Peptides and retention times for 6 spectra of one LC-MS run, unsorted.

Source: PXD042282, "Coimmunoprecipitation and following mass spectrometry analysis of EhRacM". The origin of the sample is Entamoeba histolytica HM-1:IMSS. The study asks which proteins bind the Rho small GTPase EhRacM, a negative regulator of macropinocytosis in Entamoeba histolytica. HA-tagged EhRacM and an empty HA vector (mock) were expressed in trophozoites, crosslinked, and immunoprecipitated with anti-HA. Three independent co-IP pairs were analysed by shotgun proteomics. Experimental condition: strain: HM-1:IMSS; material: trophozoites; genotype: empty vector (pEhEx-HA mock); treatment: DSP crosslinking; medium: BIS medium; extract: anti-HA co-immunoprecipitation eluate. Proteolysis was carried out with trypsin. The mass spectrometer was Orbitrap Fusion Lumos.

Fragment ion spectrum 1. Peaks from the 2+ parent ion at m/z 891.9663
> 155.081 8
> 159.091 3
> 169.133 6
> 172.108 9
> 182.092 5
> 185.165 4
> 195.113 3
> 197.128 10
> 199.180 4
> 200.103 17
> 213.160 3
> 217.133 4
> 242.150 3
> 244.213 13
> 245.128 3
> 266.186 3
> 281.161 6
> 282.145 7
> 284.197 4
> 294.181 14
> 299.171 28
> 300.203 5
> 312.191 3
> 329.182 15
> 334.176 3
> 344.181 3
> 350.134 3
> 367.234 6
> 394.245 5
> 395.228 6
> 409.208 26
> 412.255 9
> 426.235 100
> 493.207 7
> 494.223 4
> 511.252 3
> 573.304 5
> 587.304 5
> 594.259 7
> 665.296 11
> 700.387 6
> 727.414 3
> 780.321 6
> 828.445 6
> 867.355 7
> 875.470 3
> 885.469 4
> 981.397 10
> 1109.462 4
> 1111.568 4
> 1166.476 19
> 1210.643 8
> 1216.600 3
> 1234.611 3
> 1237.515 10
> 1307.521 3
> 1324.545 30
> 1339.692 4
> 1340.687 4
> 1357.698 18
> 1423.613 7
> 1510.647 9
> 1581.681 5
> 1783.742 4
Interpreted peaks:
ion	m/z
y3 +PVN	329.182
y4 +P	426.235
y5 +F	573.304
b5	587.304
b6 +I	700.387
b7 +Q	828.445
b8 +G	885.469
b10 +PE	1111.568
b11 +V	1210.643
b12 +F	1357.698
y4-NH3	409.208
b12-H2O	1339.692
int. PPV	294.181
int. IQG	299.171
int. TEL	344.181
int. LIQG	412.255
b12-H2O isotope	1340.687
Best match: DKTELIQGPEVFPPVN, probability 0.99
Elution time: 71.2 minutes

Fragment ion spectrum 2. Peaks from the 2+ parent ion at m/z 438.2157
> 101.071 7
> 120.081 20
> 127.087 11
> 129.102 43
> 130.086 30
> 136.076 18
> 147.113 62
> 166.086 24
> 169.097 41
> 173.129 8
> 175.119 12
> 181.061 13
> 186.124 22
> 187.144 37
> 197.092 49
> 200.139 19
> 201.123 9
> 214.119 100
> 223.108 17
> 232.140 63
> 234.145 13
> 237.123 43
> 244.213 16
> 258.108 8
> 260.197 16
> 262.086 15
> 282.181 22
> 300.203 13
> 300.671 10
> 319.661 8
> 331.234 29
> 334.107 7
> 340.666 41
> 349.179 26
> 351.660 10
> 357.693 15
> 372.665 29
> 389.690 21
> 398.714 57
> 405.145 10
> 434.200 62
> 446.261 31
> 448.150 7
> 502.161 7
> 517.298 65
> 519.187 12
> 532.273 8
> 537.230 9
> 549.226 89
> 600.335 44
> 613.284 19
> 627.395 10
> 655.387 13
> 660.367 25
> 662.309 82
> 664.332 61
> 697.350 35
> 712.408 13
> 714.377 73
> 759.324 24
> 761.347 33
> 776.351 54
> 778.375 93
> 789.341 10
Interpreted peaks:
ion	m/z
y1 +R	175.119
y2 +G	232.140
y4 +SD	434.200
y5 +D	549.226
y6 +I	662.309
y7 +N	776.351
b2 +VN	214.119
y7-NH3	759.324
b2-NH3	197.092
a2	186.124
Best match: VNIDSDGR, probability 0.99
Elution time: 25.2 minutes

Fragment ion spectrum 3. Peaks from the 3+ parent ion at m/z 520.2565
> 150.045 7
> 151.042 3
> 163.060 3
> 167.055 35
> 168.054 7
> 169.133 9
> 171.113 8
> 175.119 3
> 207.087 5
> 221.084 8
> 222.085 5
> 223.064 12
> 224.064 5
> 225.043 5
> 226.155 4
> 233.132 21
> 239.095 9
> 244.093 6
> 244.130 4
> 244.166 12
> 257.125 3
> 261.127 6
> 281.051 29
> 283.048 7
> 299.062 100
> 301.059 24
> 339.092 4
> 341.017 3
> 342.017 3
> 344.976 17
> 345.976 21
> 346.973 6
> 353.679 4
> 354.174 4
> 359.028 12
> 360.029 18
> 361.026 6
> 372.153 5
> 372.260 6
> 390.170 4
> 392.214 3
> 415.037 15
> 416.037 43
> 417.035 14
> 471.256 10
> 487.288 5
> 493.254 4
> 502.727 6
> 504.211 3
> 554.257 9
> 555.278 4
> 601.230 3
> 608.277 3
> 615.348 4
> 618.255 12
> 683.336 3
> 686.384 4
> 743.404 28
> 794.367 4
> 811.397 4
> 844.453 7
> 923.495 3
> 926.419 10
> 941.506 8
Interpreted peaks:
ion	m/z
y2 +PK	244.166
y3 +K	372.260
y4 +D	487.288
y5 +Q	615.348
y6 +A	686.384
y7 +G	743.404
y8 +T	844.453
y9 +P	941.506
y9^2+	471.256
b2 +M(+15.99)I	261.127
b3 +E	390.170
b4 +N	504.211
b5 +N	618.255
y2-H2O	226.155
y9-H2O	923.495
b5-CH4SO	554.257
b5-NH3	601.230
a2	233.132
int. GAQ	257.125
int. GAQD	372.153
Best match: M(+15.99)IENNPTGAQDKPK, probability 0.99
Likely co-fragmented peptide: IDQQYSGTK, charge 2, m/z 520.26; its peaks: y4 392.214, y5 555.278, y6 683.336, y7 811.397, y8 926.419
Elution time: 21.9 minutes

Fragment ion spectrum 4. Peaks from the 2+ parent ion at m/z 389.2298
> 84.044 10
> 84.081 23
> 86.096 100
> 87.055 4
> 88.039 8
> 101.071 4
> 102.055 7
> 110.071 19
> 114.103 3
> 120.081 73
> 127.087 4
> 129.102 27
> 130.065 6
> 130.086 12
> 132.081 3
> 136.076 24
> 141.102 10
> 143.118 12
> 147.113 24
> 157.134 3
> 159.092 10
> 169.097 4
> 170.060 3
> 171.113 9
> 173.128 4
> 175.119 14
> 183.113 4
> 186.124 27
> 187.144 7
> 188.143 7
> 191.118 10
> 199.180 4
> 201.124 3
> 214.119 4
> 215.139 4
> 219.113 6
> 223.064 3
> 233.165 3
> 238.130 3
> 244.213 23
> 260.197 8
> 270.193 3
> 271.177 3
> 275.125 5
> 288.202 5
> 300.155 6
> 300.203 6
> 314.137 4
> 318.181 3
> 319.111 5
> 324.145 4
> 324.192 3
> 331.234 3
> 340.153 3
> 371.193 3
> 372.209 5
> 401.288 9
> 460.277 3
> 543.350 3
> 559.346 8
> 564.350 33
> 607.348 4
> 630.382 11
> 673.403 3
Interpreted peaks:
ion	m/z
y1 +K	147.113
y2 +I	260.197
y3 +A	331.234
y4 +E	460.277
y5 +V	559.346
y6 +A	630.382
b2 +FA	219.113
b3 +V	318.181
y1-H2O	129.102
y1-NH3	130.086
a2	191.118
int. AVE	300.155
int. AVEA	371.193
imm(E-H2O)	84.044
imm(K-NH3)	84.081
imm(L/I)	86.096
imm(E)	102.055
imm(F)	120.081
Best match: FAVEAIK, probability 0.99
Elution time: 47.2 minutes

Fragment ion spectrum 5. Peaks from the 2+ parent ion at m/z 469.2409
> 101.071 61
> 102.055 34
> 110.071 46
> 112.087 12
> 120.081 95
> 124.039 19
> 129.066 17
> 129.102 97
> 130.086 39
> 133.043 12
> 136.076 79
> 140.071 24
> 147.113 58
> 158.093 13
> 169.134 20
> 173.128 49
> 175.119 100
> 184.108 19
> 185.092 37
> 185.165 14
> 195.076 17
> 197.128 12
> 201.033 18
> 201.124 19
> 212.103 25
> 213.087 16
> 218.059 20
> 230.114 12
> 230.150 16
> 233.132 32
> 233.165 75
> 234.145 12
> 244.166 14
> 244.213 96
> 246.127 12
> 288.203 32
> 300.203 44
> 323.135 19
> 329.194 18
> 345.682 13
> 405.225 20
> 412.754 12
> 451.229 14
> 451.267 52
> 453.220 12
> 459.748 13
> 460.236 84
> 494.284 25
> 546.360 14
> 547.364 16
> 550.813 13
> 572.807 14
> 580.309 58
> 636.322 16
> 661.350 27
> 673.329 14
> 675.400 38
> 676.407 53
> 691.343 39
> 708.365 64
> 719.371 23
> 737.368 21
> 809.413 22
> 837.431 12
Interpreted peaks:
ion	m/z
y1 +R	175.119
y2 +L	288.203
y3 +Y	451.267
y4 +E	580.309
y5 +Q	708.365
y6 +T	809.413
b2 +QT	230.114
y1-NH3	158.093
y5-NH3	691.343
y5-H2O^2+	345.682
b2-H2O	212.103
b2-NH3	213.087
a1	101.071
prec-H2O^2+	460.236
imm(E)	102.055
imm(R-NH3)	112.087
imm(Y)	136.076
Best match: QTQEYLR, probability 0.99
Elution time: 30.2 minutes

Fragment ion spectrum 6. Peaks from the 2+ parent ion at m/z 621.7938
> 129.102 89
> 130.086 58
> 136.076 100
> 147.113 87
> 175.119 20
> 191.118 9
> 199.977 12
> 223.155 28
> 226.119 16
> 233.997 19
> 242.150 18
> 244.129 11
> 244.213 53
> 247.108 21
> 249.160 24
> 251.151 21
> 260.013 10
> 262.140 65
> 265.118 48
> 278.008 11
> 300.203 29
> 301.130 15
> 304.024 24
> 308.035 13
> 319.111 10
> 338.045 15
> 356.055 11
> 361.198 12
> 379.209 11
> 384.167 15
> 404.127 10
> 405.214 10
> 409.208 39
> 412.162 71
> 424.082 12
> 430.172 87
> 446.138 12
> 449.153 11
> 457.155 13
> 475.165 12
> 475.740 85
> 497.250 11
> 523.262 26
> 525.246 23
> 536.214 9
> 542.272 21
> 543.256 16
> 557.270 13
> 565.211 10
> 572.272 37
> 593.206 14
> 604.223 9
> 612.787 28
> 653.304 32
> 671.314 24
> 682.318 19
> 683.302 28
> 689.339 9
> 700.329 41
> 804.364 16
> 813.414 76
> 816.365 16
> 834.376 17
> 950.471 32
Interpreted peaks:
ion	m/z
y1 +K	147.113
y2 +D	262.140
y3 +F	409.208
y4 +Y	572.272
y5 +Q	700.329
y6 +I	813.414
y7 +H	950.471
y7^2+	475.740
y8^2+ +Y	557.270
b3 +EYH	430.172
b4 +I	543.256
b5 +Q	671.314
b6 +Y	834.376
y1-H2O	129.102
y1-NH3	130.086
y2-H2O	244.129
y5-H2O	682.318
y5-NH3	683.302
b3-H2O	412.162
b4-H2O	525.246
b5-H2O	653.304
b6-H2O	816.365
a2	265.118
prec-H2O^2+	612.787
int. HI-CO	223.155
int. IQ	242.150
int. HI	251.151
int. YH	301.130
int. HIQ	379.209
int. IQY	405.214
int. YHIQ	542.272
imm(Y)	136.076
Best match: EYHIQYFDK, probability 0.99
Elution time: 50.2 minutes